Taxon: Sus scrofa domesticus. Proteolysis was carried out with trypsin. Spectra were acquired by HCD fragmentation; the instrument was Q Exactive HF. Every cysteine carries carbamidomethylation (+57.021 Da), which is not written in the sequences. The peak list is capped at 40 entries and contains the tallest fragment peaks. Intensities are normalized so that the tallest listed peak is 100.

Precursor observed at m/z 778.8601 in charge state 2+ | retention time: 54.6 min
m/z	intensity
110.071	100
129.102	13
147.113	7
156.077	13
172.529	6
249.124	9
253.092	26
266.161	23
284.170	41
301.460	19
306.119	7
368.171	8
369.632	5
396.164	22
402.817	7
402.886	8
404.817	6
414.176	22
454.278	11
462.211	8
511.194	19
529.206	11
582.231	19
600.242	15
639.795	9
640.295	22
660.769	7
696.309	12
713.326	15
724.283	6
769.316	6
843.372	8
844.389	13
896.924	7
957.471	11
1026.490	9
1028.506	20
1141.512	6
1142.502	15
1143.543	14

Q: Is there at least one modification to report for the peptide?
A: Negative.

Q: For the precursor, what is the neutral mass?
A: 1555.706 Da [(m/z − 1.00728) × 2].

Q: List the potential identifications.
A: EFHDAIECTGIHK (0.99)

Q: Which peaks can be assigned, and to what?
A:
- y1, 147.113
- y2, 284.170
- y4, 454.278
- y7, 844.389
- y8, 957.471
- y9, 1028.506
- y10, 1143.543
- b3, 414.176
- b4, 529.206
- b5, 600.242
- b6, 713.326
- y1-H2O, 129.102
- y2-H2O, 266.161
- b3-H2O, 396.164
- b4-H2O, 511.194
- b5-H2O, 582.231
- a2, 249.124
- internal-HD, 253.092
- imm H, 110.071

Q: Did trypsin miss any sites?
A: No missed cleavages.